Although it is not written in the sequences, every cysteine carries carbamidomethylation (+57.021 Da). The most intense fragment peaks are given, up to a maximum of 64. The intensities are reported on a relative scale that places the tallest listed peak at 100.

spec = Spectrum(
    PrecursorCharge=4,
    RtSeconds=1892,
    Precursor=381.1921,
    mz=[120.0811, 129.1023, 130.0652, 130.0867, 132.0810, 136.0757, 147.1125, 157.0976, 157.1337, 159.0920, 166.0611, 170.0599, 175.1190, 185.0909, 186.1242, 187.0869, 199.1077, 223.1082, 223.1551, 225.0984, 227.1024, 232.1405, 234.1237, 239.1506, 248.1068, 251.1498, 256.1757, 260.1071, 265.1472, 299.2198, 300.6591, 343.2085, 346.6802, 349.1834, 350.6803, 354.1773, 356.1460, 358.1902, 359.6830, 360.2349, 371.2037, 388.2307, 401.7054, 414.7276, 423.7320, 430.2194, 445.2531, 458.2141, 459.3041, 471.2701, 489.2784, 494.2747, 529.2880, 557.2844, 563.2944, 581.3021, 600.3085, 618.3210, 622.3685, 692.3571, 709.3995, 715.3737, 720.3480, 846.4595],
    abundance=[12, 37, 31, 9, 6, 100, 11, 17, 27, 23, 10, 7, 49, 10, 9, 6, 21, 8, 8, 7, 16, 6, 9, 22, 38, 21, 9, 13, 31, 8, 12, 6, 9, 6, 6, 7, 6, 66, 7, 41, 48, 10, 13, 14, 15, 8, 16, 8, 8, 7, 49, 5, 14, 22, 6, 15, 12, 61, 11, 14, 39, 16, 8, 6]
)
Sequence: VRDWYSPEEGKR
Confidence in the match: 99%
Also possible: none
Calculated mass: 1520.7372 Da
Matched intensity: 59%
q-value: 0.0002
Protein: Phosphoribosylaminoimidazole-succinocarboxamide synthase (purC, Q73PW0)
Protein positions: 23-34
Protein's organism: Treponema denticola
Measured neutral mass: 1520.739 Da
Fragment ions: 120.0811: b(2)-NH3++, 136.0757: Imm-Y, 157.0976: SP-CO internal, 159.0920: Imm-W, 175.1190: y(1), 185.0909: SP internal, 186.1242: GK internal, 199.1077: PE-CO internal, 227.1024: PE internal, 239.1506: b(2)-NH3, 256.1757: b(2), 300.6591: y(5)-H2O++, 343.2085: a(3), 349.1834: y(6)-H2O++, 354.1773: b(3)-NH3, 356.1460: PEE internal, 358.1902: y(6)++, 360.2349: y(3), 371.2037: b(3), 401.7054: y(7)++, 458.2141: RDW internal, 471.2701: y(4)-H2O, 489.2784: y(4), 529.2880: a(4), 557.2844: b(4), 600.3085: y(5)-H2O, 618.3210: y(5), 715.3737: y(6), 720.3480: b(5)

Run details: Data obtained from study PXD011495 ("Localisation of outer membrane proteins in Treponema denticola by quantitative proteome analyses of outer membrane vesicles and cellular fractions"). Organism(s): Treponema denticola ATCC 35405. Sample details: strain: ATCC 35405. Proteins were subjected to digestion with trypsin. Recorded on Q Exactive.